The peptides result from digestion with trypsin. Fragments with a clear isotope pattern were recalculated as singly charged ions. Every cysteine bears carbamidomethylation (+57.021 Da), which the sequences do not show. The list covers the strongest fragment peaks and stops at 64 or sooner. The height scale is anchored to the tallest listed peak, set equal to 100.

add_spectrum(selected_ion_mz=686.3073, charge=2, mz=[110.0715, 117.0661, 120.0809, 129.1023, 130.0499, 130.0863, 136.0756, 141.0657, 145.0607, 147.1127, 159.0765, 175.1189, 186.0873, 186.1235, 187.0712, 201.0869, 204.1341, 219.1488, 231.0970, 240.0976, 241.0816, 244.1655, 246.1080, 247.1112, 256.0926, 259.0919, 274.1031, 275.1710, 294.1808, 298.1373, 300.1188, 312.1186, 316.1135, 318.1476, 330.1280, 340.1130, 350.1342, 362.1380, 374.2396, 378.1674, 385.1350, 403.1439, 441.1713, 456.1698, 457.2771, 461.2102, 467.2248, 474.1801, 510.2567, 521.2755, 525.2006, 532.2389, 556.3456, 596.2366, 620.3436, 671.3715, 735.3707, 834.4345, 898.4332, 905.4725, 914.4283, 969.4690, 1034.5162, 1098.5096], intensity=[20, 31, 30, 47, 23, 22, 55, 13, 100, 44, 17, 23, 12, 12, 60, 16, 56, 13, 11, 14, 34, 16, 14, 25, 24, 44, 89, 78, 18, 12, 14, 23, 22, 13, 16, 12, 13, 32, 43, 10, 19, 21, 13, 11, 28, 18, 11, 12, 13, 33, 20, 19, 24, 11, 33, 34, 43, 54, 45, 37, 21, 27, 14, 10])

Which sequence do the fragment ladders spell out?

Precursor: m/z 686.3073; charge: 2+; neutral mass: 1370.600 Da.

Take water plus a proton (19.018) as the start and read the y series from the C-terminus:
y1 147.1127: +128.0949 = K
y2 204.1341: +57.0214 = G
y3 275.1710: +71.0369 = A
y4 374.2396: +99.0686 = V
y5 521.2755: +147.0359 = M(+15.99)
y6 620.3436: +99.0681 = V
y7 735.3707: +115.0271 = D
y8 898.4332: +163.0625 = Y
y9 969.4690: +71.0358 = A
y10 1098.5096: +129.0406 = E
Taking the last y ion from MH+ leaves 273.10 = a gap consistent with C(+57.02) + L/I, or S + W

b series, N-terminal end first, starting from the mass of a proton (1.007):
b2 145.0607: +144.0534 = a gap consistent with G + S
b3 274.1031: +129.0424 = E
b4 403.1439: +129.0408 = E
b5 474.1801: +71.0362 = A

Combined: <144.0534>EEAYDVM(+15.99)VAGK. These steps give only the mass of each gap.

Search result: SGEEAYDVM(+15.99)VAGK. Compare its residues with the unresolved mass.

SG accounts for the 144.0534 gap (calc. 144.053).
Peptide mass: 1370.602 Da (calculated).

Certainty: 0.99
Ion assignments: 145.0607 b2, 274.1031 b3, 275.1710 y3, 187.0712 internal GE, 204.1341 y2, 136.0756 Y immonium, 834.4345 y8-CH4SO, 129.1023 y1-H2O, 898.4332 y8, 259.0919 internal EE, 147.1127 y1, 735.3707 y7, 374.2396 y4, 905.4725 y9-CH4SO, 671.3715 y7-CH4SO, 241.0816 internal EE-H2O, 521.2755 y5, 620.3436 y6, 362.1380 internal DVM(+15.99), 117.0661 a2, 457.2771 y5-CH4SO, 969.4690 y9, 247.1112 internal VM(+15.99), 556.3456 y6-CH4SO, 256.0926 b3-H2O, 312.1186 internal EEA-H2O, 316.1135 internal GEE, 130.0863 y1-NH3, 403.1439 b4, 525.2006 internal YDVM(+15.99), 385.1350 b4-H2O, 159.0765 internal GE-CO, 330.1280 internal EEA, 201.0869 internal EA, 1034.5162 y10-CH4SO, 246.1080 a3, 350.1342 internal AYD, 318.1476 internal M(+15.99)VA, 474.1801 b5, 186.1235 y2-H2O, 456.1698 b5-H2O, 231.0970 internal EE-CO, 1098.5096 y10, 378.1674 internal YDV